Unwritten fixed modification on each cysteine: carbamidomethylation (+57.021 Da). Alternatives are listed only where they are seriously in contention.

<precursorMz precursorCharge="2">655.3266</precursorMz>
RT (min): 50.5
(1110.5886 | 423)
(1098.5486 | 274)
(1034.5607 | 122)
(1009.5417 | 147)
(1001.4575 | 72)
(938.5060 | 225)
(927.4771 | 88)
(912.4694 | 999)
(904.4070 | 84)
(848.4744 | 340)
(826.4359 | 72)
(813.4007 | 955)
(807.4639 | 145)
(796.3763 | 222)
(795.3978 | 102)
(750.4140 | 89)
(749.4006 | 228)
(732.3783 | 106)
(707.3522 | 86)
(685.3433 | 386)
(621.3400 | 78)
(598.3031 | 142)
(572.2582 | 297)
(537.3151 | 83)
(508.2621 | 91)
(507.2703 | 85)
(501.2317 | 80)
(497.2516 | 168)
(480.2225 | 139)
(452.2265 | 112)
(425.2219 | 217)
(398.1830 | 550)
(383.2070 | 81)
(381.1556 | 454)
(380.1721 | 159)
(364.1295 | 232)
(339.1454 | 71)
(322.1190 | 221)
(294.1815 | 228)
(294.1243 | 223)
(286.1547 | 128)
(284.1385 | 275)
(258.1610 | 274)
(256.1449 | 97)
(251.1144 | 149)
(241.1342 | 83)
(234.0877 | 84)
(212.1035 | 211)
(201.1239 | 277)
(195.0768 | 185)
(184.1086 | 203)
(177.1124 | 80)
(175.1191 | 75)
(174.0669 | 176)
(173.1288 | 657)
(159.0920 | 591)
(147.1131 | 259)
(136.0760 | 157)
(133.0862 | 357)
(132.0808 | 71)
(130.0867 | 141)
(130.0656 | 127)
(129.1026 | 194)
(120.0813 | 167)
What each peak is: 912.4694 (y7) | 813.4007 (y6) | 159.0920 (imm. W) | 398.1830 (b3) | 381.1556 (b3-NH3) | 685.3433 (y5) | 848.4744 (y7-CH4SO) | 572.2582 (y4) | 284.1385 (int. PW) | 1098.5486 (y8) | 258.1610 (int. WV-CO) | 147.1131 (y1) | 749.4006 (y6-CH4SO) | 294.1815 (y2) | 796.3763 (y6-NH3) | 425.2219 (y3) | 212.1035 (b2) | 184.1086 (a2) | 129.1026 (y1-H2O) | 195.0768 (b2-NH3) | 497.2516 (b4) | 120.0813 (imm. F) | 380.1721 (b3-H2O) | 598.3031 (y9++) | 130.0867 (y1-NH3) | 480.2225 (b4-NH3) | 286.1547 (int. WV) | 256.1449 (int. PW-CO) | 508.2621 (y4-CH4SO) | 383.2070 (int. PWV) | 621.3400 (y5-CH4SO)
Sequences that fit:
- NPWVQIM[Oxidation]MFK - very likely
Elemental formula: C61H92N14O14S2 | Error: +2.1 ppm | Share of listed intensity explained: 63% | Measured neutral mass: 1308.639 Da | Stretches of unproven order: none

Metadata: The material is from Homo sapiens. Protein digestion was performed with trypsin. The technique used to fragment the peptides was HCD.